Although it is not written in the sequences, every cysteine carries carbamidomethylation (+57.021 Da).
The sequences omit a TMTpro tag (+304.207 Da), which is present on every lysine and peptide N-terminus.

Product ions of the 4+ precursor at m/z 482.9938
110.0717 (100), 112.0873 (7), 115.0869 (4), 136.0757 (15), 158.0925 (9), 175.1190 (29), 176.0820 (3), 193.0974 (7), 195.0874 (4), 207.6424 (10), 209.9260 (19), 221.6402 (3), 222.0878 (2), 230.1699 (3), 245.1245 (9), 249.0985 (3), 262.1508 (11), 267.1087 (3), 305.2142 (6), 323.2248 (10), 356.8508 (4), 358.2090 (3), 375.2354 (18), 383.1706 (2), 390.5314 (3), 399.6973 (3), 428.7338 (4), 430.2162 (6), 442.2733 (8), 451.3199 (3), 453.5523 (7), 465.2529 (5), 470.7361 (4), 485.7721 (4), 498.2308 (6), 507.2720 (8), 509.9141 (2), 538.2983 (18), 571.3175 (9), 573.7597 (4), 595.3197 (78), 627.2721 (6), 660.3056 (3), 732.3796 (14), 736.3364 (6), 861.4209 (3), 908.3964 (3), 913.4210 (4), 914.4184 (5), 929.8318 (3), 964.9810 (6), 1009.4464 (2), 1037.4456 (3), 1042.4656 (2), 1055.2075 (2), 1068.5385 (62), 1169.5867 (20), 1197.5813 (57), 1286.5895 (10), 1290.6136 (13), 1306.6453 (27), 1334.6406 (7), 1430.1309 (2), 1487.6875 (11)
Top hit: HEERPDEHGYISR (prob. 99%)
Chemical formula: C76[13C]7H126N24[15N]2O27
Monoisotopic mass: 1927.9461 Da
Explained intensity: 77%
Bond coverage: 10 of 12
Organism: Python bivittatus
Residues the ladder does not order: E3-R4, P5-D6
Peak assignments:
110.0717: imm H
112.0873: imm R-NH3
136.0757: imm Y
158.0925: y1-NH3
175.1190: y1
195.0874: int HG
221.6402: b1 2+
245.1245: y2-NH3
249.0985: int EH-H2O
262.1508: y2
267.1087: int EH
305.2142: intact tag
356.8508: b6 3+
358.2090: y3-NH3
375.2354: y3
428.7338: b4 2+
442.2733: b1
453.5523: y11 3+
498.2308: int ERPD
538.2983: y4
571.3175: b2
595.3197: y5
732.3796: y6
861.4209: y7
964.9810: p 2+
1068.5385: b6
1169.5867: a7
1197.5813: b7
1306.6453: a8
1334.6406: b8
1487.6875: y12

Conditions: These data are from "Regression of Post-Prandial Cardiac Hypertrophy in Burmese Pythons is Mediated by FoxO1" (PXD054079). Taxonomy: Python bivittatus. Sample details: material: heart ventricle tissue; mixed: pooled feeding timepoints (TMT multiplex). The proteins were cleaved with trypsin. Measured on Q Exactive HF-X. The software merged each recognised isotope cluster into one peak at charge 1.